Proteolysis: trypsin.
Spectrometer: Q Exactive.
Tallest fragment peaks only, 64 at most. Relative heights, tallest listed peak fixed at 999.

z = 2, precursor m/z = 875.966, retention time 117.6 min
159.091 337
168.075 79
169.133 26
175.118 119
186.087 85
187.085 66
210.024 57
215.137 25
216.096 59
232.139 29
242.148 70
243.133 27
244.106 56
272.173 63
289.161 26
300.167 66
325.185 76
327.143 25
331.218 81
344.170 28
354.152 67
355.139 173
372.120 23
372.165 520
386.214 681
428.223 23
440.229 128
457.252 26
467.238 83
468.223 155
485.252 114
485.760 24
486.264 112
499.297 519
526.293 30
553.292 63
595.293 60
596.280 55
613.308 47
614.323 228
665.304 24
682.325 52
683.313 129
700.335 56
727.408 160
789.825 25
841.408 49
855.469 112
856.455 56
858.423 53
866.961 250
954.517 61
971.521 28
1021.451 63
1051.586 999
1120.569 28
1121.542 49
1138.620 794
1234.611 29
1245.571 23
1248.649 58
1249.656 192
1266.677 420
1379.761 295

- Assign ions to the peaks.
  175.118 -> y1; 232.139 -> y2; 289.161 -> y3; 386.214 -> y4; 499.297 -> y5; 614.323 -> y6; 727.408 -> y7; 855.469 -> y8; 1051.586 -> y10; 526.293 -> y10(2+); 1138.620 -> y11; 1266.677 -> y12; 1379.761 -> y13; 186.087 -> b2; 372.165 -> b3; 485.252 -> b4; 613.308 -> b5; 700.335 -> b6; 1249.656 -> y12-17; 168.075 -> b2-18; 354.152 -> b3-18; 355.139 -> b3-17; 467.238 -> b4-18; 468.223 -> b4-17; 595.293 -> b5-18; 596.280 -> b5-17; 682.325 -> b6-18; 683.313 -> b6-17; 1120.569 -> b10-17; 1234.611 -> b11-18; 344.170 -> a3; 457.252 -> a4; 866.961 -> precursor-18(2+); 216.096 -> int(QS); 242.148 -> int(LQ); 244.106 -> int(GW); 272.173 -> int(WL-28); 300.167 -> int(WL); 325.185 -> int(PVQ); 553.292 -> int(PVQID); 159.091 -> W immonium

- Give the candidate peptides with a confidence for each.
  QGWLQSPVQIDLPGGR, 0.99

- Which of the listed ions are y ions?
  y1, y2, y3, y4, y5, y6, y7, y8, y10, y11, y12 and y13.

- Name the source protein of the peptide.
  Diaminopimelate epimerase (dapF, Q51564), residues 233 to 248.

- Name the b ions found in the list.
  b2, b3, b4, b5 and b6.

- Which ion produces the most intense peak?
  m/z 1051.586, ion y10, the last 10 residues (PVQIDLPGGR), charge 1+.